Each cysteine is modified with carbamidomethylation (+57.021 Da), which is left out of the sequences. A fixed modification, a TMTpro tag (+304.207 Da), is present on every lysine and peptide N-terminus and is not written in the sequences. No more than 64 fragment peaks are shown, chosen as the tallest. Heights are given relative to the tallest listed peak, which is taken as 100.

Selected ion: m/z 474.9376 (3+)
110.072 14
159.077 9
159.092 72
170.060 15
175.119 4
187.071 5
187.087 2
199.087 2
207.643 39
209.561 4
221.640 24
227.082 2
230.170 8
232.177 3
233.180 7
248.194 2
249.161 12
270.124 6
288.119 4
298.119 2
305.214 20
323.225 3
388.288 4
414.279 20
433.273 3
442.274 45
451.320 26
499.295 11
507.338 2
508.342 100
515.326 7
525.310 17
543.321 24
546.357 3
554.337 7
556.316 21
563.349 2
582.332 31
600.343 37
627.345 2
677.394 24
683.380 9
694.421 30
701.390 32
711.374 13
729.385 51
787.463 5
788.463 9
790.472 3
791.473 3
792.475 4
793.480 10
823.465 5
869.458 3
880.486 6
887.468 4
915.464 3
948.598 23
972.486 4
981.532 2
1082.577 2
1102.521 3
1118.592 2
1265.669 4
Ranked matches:
#1 HTGEWGK (99%)
Molecular formula: C52[13C]14H101N13[15N]4O17 | Calculated monoisotopic mass: 1421.7912 Da | Precursor mass error: -0.2 ppm | Share of listed intensity explained: 72% | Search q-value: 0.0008 | From protein: Collagen alpha-1(III) chain (COL3A1, A0A9F2QZ14) | Protein positions: 1419-1425 | Residues the ladder does not order: none
Peak identities: {"508.342": "y2", "159.092": "immonium W", "729.385": "b4", "442.274": "b1", "600.343": "b3", "701.390": "a4", "582.332": "b3-H2O", "694.421": "y3", "451.320": "y1", "221.640": "b1 2+", "677.394": "y3-NH3", "543.321": "b2", "414.279": "a1", "305.214": "cleaved tag", "525.310": "b2-H2O", "110.072": "immonium H", "711.374": "b4-H2O", "159.077": "internal TG", "515.326": "a2", "880.486": "y5", "823.465": "y4", "187.071": "internal GE", "972.486": "b6", "288.119": "internal TGE", "887.468": "a5", "915.464": "b5", "981.532": "y6"}

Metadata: The sample derives from Python bivittatus. Ventricle lysed in SDS buffer, reduced/alkylated, SP3 digestion with Lys-C/trypsin, TMTpro 16-plex labelling, high-pH reversed-phase fractionation into 12 fractions, nano C18 LC on Q Exactive HF-X, HCD MS2 data-dependent top-15. Sample conditions: material: heart ventricle tissue; mixed: pooled feeding timepoints (TMT multiplex). Digestion enzyme: trypsin. Analysis was carried out on Q Exactive HF-X. Charge deconvolution was applied to those fragments whose charge was readable.